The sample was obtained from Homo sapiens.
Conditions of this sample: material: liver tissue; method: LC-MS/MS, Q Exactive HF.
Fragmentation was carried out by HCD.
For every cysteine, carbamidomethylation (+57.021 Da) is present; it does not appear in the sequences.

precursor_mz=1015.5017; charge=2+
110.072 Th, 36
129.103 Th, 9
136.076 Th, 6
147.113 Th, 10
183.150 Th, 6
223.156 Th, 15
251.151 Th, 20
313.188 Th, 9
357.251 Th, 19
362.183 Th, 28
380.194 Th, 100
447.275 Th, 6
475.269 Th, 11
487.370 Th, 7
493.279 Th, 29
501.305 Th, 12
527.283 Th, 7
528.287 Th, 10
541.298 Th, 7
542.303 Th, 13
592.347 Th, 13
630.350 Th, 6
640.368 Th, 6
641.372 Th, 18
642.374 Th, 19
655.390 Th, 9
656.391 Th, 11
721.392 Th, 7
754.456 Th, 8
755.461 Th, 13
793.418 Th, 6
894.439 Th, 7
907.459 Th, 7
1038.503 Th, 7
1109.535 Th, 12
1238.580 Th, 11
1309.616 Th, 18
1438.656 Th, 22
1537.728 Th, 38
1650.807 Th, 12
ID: ELHIVEAEAMNYEGSPIK
Chance of being right: 0.99
PTMs: none
Formula: C89H140N22O30S
Bond coverage: 14 of 17
Protein: Nucleophosmin (NPM1, P06748)
Observed mass: 2028.989 Da
Order not shown by the fragments: E1-L2, G14-S15, P16-I17
Ions assigned: 380.19 b3, 1537.73 y14, 110.07 H immonium, 493.28 b4, 362.18 b3-H2O, 1438.66 y13, 251.15 internal LH, 357.25 y3, 1309.62 y12, 223.16 internal LH-CO, 592.35 b5, 1109.54 y10, 1650.81 y15, 501.31 y5, 1238.58 y11, 475.27 b4-H2O, 147.11 y1, 129.10 y1-H2O, 721.39 b6, 907.46 y8, 894.44 y16++, 1038.50 y9, 630.35 y6, 136.08 Y immonium, 793.42 y7